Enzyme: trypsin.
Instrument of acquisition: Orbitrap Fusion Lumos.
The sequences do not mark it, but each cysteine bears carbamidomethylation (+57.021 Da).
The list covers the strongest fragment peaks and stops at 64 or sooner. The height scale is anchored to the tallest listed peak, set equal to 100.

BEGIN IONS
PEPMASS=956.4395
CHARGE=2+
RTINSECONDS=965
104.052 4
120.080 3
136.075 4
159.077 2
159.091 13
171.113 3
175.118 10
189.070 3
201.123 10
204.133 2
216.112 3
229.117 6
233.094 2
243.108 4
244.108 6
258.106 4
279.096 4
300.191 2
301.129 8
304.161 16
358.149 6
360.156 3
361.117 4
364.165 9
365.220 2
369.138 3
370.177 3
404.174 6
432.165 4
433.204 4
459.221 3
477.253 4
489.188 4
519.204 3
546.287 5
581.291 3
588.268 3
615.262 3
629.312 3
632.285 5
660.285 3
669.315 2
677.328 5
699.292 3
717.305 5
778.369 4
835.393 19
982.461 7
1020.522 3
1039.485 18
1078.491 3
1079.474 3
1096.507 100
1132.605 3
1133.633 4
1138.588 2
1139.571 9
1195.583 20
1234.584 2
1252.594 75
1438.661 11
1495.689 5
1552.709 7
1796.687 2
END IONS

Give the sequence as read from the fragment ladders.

A precursor at m/z 956.4395 with charge 2+ means a neutral mass of 1910.864 Da.

y series, C-terminal residue first, counted from water plus a proton (19.018):
y1 175.118: +156.100 = R
y2 304.161: +129.043 = E
y3 433.204: +129.043 = E
y4 546.287: +113.083 = L/I
y5 677.328: +131.041 = M
y6 778.369: +101.041 = T
y7 835.393: +57.024 = G
y8 982.461: +147.068 = F
y9 1039.485: +57.024 = G
y10 1096.507: +57.022 = G
y11 1195.583: +99.076 = V
y12 1252.594: +57.011 = G
y13 1438.661: +186.067 = W
y14 1495.689: +57.028 = G
y15 1552.709: +57.020 = G
The last y ion falls 359.16 short of MH+, which corresponds to a stretch that the mass alone does not identify

b ladder (N-terminus first), start = proton (1.007):
b2 229.117: +228.110 = a gap that could be D + L/I, or E + V, or M + P
b3 360.156: +131.039 = M
b? 660.285: +300.129 = a gap that could be H + Y, or N + W
b? 717.305: +57.020 = G

Partial sequence: [228.110 Da]MGGWGVGGFGTMLEER. Mass does not tell L from I, so L stands for either.

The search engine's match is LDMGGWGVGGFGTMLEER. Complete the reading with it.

228.110: LD, 228.111 by calculation
Whole peptide: calculated 1910.866 Da, measured 1910.864.

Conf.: very high
Fragment annotation:
175.118  y1+
304.161  y2+
433.204  y3+
546.287  y4+
677.328  y5+
778.369  y6+
835.393  y7+
982.461  y8+
1039.485  y9+
1096.507  y10+
1195.583  y11+
1252.594  y12+
1438.661  y13+
1495.689  y14+
1552.709  y15+
229.117  b2+
360.156  b3+
660.285  b6+
717.305  b7+
1078.491  y10-H2O+
1079.474  y10-NH3+
1234.584  y12-H2O+
699.292  b7-H2O+
201.123  a2+
632.285  a6+
159.077  int GT
189.070  int MG
216.112  int GW-CO
233.094  int TM
244.108  int GW
301.129  int GGW
358.149  int GGWG
361.117  int DMGG
104.052  M immonium
120.080  F immonium
159.091  W immonium